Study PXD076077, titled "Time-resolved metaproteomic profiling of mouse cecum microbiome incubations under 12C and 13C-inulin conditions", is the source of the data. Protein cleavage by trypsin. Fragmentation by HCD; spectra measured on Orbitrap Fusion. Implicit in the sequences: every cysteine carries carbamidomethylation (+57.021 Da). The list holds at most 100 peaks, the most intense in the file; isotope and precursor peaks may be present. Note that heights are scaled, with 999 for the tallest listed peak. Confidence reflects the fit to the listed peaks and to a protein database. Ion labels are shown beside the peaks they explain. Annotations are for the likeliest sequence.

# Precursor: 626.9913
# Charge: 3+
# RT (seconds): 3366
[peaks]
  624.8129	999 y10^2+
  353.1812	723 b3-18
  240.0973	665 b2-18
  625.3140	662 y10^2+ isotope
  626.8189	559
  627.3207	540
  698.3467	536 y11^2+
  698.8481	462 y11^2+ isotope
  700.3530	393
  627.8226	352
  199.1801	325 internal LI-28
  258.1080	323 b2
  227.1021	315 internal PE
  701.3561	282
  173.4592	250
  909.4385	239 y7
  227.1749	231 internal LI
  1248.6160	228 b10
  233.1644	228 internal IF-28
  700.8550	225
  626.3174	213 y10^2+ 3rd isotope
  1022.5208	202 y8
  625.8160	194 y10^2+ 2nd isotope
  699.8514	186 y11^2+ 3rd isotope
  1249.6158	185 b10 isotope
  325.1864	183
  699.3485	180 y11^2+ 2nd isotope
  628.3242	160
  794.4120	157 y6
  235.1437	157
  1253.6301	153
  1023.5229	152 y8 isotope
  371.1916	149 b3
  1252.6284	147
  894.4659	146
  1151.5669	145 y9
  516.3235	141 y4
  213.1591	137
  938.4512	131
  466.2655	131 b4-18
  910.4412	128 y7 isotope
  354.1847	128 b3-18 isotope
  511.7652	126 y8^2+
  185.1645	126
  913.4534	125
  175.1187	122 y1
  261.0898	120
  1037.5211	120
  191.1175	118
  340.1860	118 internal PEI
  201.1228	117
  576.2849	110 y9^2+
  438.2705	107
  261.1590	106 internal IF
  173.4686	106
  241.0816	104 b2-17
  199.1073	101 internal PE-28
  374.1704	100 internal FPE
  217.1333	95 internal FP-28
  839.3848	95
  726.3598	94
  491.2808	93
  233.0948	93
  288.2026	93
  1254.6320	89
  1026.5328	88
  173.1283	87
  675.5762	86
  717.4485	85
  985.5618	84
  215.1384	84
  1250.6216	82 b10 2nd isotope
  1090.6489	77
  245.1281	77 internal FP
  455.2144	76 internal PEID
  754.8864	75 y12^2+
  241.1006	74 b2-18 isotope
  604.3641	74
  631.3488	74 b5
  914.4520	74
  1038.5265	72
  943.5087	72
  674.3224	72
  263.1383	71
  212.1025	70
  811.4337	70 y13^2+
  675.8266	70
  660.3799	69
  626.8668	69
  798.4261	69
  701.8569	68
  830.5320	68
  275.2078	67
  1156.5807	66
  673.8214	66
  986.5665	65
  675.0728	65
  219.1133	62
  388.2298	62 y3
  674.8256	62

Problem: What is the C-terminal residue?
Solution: R (arginine).

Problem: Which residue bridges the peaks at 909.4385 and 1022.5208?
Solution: Difference 113.0823, in line with leucine or isoleucine (L/I) (residue mass 113.0841).

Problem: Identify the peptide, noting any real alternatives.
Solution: EQLIFPEIDYDKVNR (prob. 0.99)

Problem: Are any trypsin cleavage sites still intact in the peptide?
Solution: Count: 1. Location: after K12.

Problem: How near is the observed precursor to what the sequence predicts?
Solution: The m/z calculates to 626.9914, so the error is -0.1 ppm.

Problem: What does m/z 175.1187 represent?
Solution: The peak at m/z 175.1187 belongs to y1, i.e. the last residue (R), charge 1+.

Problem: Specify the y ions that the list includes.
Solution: y1, y3, y4, y6, y7, y8, y9, y10, y11, y12 and y13.